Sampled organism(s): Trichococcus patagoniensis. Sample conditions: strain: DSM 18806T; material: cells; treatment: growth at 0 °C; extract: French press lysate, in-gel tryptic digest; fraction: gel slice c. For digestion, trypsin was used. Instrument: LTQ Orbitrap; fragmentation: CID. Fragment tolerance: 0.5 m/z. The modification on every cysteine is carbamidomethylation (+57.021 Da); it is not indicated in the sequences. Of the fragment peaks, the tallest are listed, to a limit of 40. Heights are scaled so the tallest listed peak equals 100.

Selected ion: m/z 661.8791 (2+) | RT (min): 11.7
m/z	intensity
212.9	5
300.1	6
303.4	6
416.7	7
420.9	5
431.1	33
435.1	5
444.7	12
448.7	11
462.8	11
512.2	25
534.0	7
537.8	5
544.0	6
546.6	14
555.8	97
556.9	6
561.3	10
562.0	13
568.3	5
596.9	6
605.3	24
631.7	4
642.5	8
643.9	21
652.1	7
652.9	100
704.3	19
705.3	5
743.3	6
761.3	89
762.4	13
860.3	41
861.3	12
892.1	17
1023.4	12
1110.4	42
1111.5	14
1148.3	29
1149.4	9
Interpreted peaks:
y3+	431.1
y6+	704.3
y7+	761.3
y8+	860.3
y9+	1023.4
y9++	512.2
y10+	1110.4
y10++	555.8
y11++	605.3
b2+	212.9
b3+	300.1
b4+	462.8
b5+	562.0
b9+	892.1
b11+	1148.3
y7-H2O+	743.3
y10-H2O++	546.6
b5-H2O+	544.0
a4+	435.1
a5+	534.0
prec-H2O++	652.9
y6+ isotope	705.3
y7+ isotope	762.4
y8+ isotope	861.3
y10+ isotope	1111.5
b11+ isotope	1149.4
Leading candidate: IVSYVGGTDKKR
Probability: 99%
Modifications: none | Calculated mass: 1321.7354 Da | Source protein: DEAD-box ATP-dependent RNA helicase CshB (cshB, A0A2T5ILC8) | Residues: 102-113 | Observed mass: 1321.744 Da | Stretches of unproven order: G7-D9